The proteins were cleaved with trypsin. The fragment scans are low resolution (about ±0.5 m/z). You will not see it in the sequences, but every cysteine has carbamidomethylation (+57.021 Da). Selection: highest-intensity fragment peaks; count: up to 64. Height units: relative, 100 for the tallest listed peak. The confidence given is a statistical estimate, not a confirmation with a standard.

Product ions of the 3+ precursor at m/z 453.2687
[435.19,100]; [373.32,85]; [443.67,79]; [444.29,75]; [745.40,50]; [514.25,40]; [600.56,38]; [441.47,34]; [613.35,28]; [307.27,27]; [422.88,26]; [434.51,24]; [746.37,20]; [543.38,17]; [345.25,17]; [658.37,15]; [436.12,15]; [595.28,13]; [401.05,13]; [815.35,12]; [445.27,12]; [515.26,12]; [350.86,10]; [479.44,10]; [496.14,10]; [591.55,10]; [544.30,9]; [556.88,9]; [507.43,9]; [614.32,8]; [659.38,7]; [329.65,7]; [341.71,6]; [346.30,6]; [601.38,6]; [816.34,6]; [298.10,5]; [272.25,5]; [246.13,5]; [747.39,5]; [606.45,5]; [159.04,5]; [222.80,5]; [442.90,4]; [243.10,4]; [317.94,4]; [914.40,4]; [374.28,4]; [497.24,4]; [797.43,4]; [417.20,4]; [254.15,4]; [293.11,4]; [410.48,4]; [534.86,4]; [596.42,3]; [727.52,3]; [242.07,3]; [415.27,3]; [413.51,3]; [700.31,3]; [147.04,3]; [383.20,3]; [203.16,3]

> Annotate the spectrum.
147.04 [y1+ +K]; 246.13 [y2+ +V]; 345.25 [y3+ +V]; 444.29 [y4+ +V]; 543.38 [y5+ +V]; 658.37 [y6+ +D]; 329.65 [y6++]; 745.40 [y7+ +S]; 373.32 [y7++]; 422.88 [y8++ +V]; 479.44 [y9++ +I]; 600.56 [y11++ +IE]; 159.04 [b2+ +GT]; 401.05 [b4+ +IE]; 514.25 [b5+ +I]; 613.35 [b6+ +V]; 307.27 [b6++]; 700.31 [b7+ +S]; 350.86 [b7++]; 815.35 [b8+ +D]; 914.40 [b9+ +V]; 507.43 [b10++ +V]; 556.88 [b11++ +V]; 606.45 [b12++ +V]; 591.55 [y11-H2O++]; 254.15 [b3-H2O+]; 383.20 [b4-H2O+]; 595.28 [b6-H2O+]; 298.10 [b6-H2O++]; 341.71 [b7-H2O++]; 445.27 [y4+ isotope]; 515.26 [b5+ isotope]; 596.42 [b6-H2O+ isotope]; 614.32 [b6+ isotope]; 659.38 [y6+ isotope]; 746.37 [y7+ isotope]; 816.34 [b8+ isotope]

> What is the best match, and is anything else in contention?
1. GTIEIVSDVVVVK: 0.99

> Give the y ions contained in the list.
y1, y2, y3, y4, y5, y6, y7, y8, y9 and y11.